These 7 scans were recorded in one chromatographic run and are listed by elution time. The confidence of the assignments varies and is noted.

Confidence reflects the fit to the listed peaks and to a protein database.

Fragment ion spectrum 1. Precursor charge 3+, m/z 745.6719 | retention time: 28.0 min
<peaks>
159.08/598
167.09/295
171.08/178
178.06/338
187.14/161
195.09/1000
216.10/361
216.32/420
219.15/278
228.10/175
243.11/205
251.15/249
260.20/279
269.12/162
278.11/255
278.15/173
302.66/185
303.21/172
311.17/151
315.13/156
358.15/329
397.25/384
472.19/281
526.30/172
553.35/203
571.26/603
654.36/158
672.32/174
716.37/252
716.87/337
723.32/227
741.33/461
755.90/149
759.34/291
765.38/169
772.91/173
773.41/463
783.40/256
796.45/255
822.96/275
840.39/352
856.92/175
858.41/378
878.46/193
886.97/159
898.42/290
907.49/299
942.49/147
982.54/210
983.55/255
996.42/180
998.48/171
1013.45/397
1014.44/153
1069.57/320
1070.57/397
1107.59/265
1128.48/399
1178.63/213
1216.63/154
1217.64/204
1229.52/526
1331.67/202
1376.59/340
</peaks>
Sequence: GHYNVTSVFTDDDEQEHLK with an M+1 precursor [confident, 99%]
Peak labels:
260.20: y2
397.25: y3
526.30: y4
654.36: y5
783.40: y6
898.42: y7
1013.45: y8
1128.48: y9
1229.52: y10
1376.59: y11
195.09: b2
358.15: b3
472.19: b4
571.26: b5
672.32: b6
759.34: b7
858.41: b8
765.38: y6-H2O
996.42: y8-NH3
741.33: b7-H2O
840.39: b8-H2O
167.09: a2
251.15: internal-HL
278.11: internal-YN

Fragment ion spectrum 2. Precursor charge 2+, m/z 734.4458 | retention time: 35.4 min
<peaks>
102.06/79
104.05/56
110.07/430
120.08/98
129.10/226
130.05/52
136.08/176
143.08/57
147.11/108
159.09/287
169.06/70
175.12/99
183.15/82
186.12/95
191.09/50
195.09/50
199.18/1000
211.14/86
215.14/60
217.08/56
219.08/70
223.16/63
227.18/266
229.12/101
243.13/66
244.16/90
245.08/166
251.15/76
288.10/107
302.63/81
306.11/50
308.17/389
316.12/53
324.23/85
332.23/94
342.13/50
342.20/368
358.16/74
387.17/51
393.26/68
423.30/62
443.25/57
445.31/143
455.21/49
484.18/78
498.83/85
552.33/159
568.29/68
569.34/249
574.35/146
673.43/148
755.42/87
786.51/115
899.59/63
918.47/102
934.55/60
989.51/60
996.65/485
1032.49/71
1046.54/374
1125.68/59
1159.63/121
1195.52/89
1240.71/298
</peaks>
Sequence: LIDEPLLVEIGKK with an M+1 precursor [confident, 99%]
Peak labels:
147.11: y1
332.23: y3
445.31: y4
574.35: y5
673.43: y6
786.51: y7
899.59: y8
996.65: y9
498.83: y9++
1125.68: y10
1240.71: y11
227.18: b2
342.20: b3
568.29: b5
129.10: y1-H2O
199.18: a2
324.23: internal-PLL
342.13: internal-DEP
358.16: internal-IDE
423.30: internal-PLLV
455.21: internal-IDEP
102.06: Imm-E

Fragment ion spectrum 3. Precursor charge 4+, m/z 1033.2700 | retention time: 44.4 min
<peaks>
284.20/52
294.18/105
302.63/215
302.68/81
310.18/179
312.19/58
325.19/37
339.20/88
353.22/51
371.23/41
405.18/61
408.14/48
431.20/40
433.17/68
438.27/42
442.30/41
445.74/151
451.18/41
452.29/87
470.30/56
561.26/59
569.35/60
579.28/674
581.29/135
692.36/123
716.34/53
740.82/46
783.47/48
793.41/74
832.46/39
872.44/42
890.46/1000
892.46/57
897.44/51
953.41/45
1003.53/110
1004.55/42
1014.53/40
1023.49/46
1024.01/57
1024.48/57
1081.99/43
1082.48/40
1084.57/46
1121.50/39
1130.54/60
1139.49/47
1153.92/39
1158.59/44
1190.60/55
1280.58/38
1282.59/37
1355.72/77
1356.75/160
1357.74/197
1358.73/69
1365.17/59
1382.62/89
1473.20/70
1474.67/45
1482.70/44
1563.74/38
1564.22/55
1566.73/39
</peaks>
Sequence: GLLSVVVDGPSKVQITC[Carbamidomethyl]EERPDGYEFSYIPTLPGDYK with an M+1 precursor [probable, 90%]
Peak labels:
310.18: y2
579.28: y5
692.36: y6
793.41: y7
890.46: y8
445.74: y8++
1003.53: y9
284.20: b3
371.23: b4
470.30: b5
783.47: b8
1084.57: b20++
1190.60: b22++
1365.17: b25++
1563.74: b28++
561.26: y5-H2O
872.44: y8-H2O
353.22: b4-H2O
452.29: b5-H2O
1473.20: b27-H2O++
442.30: a5
294.18: internal-IPT-H2O
312.19: internal-IPT
433.17: internal-PDGY
581.29: internal-PTLPGD

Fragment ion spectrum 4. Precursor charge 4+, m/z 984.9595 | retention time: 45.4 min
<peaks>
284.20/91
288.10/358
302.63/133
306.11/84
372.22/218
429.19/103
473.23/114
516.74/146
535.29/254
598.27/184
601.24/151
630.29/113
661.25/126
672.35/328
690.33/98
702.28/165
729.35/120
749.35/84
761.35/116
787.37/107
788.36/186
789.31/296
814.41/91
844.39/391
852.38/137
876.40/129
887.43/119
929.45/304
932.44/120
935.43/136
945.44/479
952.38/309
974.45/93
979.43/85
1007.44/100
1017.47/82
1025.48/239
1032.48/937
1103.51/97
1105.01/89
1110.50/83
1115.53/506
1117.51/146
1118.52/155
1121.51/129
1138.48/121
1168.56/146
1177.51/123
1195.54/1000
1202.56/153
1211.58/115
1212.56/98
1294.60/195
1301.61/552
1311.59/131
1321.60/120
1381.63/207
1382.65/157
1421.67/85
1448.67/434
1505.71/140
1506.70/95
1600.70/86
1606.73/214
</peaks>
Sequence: AIVDQMRDWWFGTKEGEWVSMSVYSTGDHYGAPK with an M+3 precursor [confident, 99%]
Peak labels:
372.22: y4
535.29: y5
672.35: y6
787.37: y7
844.39: y8
945.44: y9
473.23: y9++
1032.48: y10
516.74: y10++
1195.54: y11
598.27: y11++
1294.60: y12
1381.63: y13
284.20: b3
814.41: b7
929.45: b8
1115.53: b9
1301.61: b10
1448.67: b11
1505.71: b12
1606.73: b13
932.44: b15++
1025.48: b17++
1118.52: b18++
1211.58: b20++
1202.56: b20-H2O++
1311.59: b22-H2O++
288.10: internal-SMS-H2O
306.11: internal-SMS
429.19: internal-HYGA

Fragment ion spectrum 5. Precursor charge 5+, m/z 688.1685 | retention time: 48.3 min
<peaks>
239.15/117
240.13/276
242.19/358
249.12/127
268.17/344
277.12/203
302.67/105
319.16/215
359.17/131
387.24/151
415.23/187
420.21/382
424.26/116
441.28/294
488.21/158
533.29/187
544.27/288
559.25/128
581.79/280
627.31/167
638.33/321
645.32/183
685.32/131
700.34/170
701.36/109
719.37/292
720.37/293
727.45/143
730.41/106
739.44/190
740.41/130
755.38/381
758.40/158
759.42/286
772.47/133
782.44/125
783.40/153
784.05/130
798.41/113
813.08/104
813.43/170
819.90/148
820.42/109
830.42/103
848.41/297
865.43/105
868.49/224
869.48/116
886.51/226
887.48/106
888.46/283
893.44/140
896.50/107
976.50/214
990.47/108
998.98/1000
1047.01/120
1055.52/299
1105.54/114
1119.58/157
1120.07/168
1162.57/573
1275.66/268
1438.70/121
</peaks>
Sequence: LKPGLFETLAQKLPNFEAYLGEKEWLTGDK with an M+1 precursor [likely, 80%] or LKPGLFETLAQ[Deamidated]KLPNFEAYLGEKEWLTGDK [unlikely, 15%]
Peak labels (best match):
319.16: y3
420.21: y4
533.29: y5
719.37: y6
848.41: y7
976.50: y8
1105.54: y9
1162.57: y10
581.79: y10++
1275.66: y11
638.33: y11++
1438.70: y12
755.38: y13++
819.90: y14++
893.44: y15++
998.98: y17++
1055.52: y18++
1119.58: y19++
813.08: y21+++
242.19: b2
886.51: b8
701.36: y6-H2O
544.27: y9-H2O++
990.47: y17-NH3++
1047.01: y18-NH3++
868.49: b8-H2O
869.48: b8-NH3
249.12: internal-FE-CO
268.17: internal-PGL
277.12: internal-FE
359.17: internal-PNF
415.23: internal-PGLF
441.28: internal-LAQK
488.21: internal-PNFE
559.25: internal-PNFEA
645.32: internal-PGLFET

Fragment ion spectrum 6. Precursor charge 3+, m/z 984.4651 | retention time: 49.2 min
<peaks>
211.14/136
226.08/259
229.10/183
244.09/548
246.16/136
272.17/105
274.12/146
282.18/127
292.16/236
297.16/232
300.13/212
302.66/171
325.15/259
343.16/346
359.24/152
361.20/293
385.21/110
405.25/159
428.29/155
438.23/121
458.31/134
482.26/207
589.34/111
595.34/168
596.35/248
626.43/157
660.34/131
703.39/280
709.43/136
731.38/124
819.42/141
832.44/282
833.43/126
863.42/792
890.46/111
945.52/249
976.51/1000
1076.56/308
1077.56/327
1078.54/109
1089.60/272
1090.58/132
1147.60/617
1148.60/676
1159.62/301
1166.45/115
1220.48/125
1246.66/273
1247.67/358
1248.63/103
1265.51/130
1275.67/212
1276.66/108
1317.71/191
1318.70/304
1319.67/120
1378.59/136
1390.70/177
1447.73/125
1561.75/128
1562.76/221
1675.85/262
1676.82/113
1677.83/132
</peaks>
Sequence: ENVLFMC[Carbamidomethyl]NHQSTVDWIIC[Carbamidomethyl]NMVIAR with an M+1 precursor [probable, 85%] or ENVLFMC[Carbamidomethyl]N[Deamidated]HQSTVDWIIC[Carbamidomethyl]NMVIAR [unlikely, 10%]
Peak labels (best match):
246.16: y2
359.24: y3
458.31: y4
703.39: y6
863.42: y7
976.51: y8
1089.60: y9
1275.67: y10
1390.70: y11
1677.83: y14
244.09: b2
343.16: b3
226.08: b2-H2O
325.15: b3-H2O
438.23: b4-H2O

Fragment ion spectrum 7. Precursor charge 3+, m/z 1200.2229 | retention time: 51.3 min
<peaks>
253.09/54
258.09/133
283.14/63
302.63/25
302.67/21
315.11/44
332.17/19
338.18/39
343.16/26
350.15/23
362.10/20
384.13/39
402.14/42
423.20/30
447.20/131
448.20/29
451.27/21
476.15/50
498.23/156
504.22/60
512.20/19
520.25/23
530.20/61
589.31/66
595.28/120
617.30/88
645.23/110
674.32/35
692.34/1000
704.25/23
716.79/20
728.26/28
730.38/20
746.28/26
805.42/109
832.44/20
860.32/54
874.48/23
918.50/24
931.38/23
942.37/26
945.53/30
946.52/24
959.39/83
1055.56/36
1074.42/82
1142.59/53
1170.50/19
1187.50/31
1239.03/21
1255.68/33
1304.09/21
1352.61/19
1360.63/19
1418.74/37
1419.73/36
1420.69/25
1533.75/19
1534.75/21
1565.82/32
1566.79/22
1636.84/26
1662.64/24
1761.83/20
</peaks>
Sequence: NAPC[Carbamidomethyl]GSQDTNVDLNMDDIAFYLSHILPPHDGIG with an M+2 precursor [probable, 85%] or none of these [unlikely, 15%]
Peak labels:
498.23: y5
595.28: y6
692.34: y7
805.42: y8
918.50: y9
1055.56: y10
1142.59: y11
1255.68: y12
1418.74: y13
1636.84: y15
283.14: b3
343.16: y4-H2O
674.32: y7-H2O
253.09: internal-HD
258.09: internal-PC[Carbamidomethyl]
315.11: internal-PC[Carbamidomethyl]G
332.17: internal-PPH
338.18: internal-LSH
350.15: internal-PHD
362.10: internal-MDD
402.14: internal-PC[Carbamidomethyl]GS
423.20: internal-HDGI
447.20: internal-PPHD
451.27: internal-LSHI
476.15: internal-NMDD
504.22: internal-PPHDG
520.25: internal-PHDGI
530.20: internal-PC[Carbamidomethyl]GSQ
617.30: internal-PPHDGI
645.23: internal-PC[Carbamidomethyl]GSQD

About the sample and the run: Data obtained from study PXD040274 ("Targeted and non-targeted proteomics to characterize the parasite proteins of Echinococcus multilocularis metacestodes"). The sample derives from Echinococcus multilocularis. The protease here was trypsin. MS2 fragmentation method: HCD.